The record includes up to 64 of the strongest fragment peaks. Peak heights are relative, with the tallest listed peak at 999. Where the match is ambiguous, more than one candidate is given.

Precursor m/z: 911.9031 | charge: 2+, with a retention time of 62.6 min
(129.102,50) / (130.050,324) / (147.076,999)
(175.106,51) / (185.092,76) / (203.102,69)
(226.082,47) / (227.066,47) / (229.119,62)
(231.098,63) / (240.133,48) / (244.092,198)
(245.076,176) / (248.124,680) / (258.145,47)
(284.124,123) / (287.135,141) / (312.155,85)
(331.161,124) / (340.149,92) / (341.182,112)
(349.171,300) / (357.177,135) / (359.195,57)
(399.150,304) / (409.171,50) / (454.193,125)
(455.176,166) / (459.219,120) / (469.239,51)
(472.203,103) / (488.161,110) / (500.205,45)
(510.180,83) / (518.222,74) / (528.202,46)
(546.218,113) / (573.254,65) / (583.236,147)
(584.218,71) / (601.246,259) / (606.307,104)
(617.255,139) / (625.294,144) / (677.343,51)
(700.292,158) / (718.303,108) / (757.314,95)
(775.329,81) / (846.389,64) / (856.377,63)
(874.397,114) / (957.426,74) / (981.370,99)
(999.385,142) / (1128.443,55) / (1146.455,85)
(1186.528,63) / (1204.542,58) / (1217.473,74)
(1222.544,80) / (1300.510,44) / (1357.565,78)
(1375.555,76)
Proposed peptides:
- QDIDEPADDFATGVTTQ, probability 0.99
Modifications: none
Elemental formula: C76H115N19O33
Theoretical neutral mass: 1821.7905 Da
Explained intensity: 74%
Bond coverage: 11 of 16
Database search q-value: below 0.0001
Precursor neutral mass: 1821.792 Da
Order not fixed by the main ion series: Q1-D2, P6-D9, T12-G13
Labelled peaks: 147.076 is y1, 248.124 is y2, 130.050 is y1-NH3, 399.150 is int PADD, 349.171 is y3, 601.246 is b5, 244.092 is b2, 245.076 is int DE, 455.176 is b4-NH3, 583.236 is b5-H2O, 999.385 is b9, 617.255 is int PADDFA, 357.177 is b3, 454.193 is b4-H2O, 331.161 is y3-H2O, 284.124 is int PAD, 546.218 is int PADDF, 606.307 is y6, 472.203 is b4, 981.370 is b9-H2O, 340.149 is b3-NH3, 1146.455 is b10, 1222.544 is y12, 1357.565 is b13-H2O, 185.092 is int TT-H2O, 1375.555 is b13, 584.218 is b5-NH3, 203.102 is int TT, 573.254 is a5, 231.098 is y2-NH3, 229.119 is int DI, 1204.542 is y12-H2O, 1128.443 is b10-H2O, 677.343 is y7, 175.106 is int TT-CO, 240.133 is int TGV-H2O, 258.145 is int TGV, 226.082 is b2-H2O, 227.066 is b2-NH3

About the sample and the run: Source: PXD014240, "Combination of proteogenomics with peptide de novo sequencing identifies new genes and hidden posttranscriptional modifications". Sample origin: Sordaria macrospora. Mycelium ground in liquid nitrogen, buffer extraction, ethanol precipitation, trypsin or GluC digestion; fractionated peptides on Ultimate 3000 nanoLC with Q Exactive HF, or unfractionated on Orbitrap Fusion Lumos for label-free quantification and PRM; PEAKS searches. The protein sample was treated with trypsin for digestion.